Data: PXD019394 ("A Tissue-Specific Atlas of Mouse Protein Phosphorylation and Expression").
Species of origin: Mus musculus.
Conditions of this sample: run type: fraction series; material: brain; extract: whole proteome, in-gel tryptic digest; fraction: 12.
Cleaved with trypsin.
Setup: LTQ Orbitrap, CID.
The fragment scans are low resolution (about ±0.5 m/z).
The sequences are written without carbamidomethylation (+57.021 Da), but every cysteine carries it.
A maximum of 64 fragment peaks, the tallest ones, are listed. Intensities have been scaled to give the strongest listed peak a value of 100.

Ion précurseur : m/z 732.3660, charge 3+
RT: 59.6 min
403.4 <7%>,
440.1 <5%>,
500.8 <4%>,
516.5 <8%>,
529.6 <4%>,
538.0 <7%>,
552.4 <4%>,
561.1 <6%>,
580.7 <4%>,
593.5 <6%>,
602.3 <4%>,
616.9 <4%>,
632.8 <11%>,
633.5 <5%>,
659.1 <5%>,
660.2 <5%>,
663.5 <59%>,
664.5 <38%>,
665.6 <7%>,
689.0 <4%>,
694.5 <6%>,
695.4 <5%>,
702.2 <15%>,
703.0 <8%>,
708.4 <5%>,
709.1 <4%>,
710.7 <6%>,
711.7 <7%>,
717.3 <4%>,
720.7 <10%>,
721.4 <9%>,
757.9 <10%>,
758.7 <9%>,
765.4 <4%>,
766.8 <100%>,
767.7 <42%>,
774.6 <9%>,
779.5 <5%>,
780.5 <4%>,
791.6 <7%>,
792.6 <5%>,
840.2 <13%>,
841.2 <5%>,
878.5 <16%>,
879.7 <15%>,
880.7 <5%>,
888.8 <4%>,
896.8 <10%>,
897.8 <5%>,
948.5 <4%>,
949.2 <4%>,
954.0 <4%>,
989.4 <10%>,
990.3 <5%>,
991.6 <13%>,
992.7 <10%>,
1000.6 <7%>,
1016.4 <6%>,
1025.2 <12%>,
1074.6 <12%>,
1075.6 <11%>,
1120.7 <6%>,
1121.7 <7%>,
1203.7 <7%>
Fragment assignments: 516.5 = b5-H2O, 561.1 = y10++, 710.7 = y13++, 774.6 = y14++, 1025.2 = b19++, 1120.7 = y10, 1203.7 = b11
Ranked matches:
1) TADFVNQSVLQISSQDVESK (85%)
PTMs: none
Theoretical neutral mass: 2194.0754 Da
Mass error: +0.4 ppm
Backbone bonds with an ion: 5 of 19
Precursor neutral mass: 2194.076 Da
Termini: one end was not made by the enzyme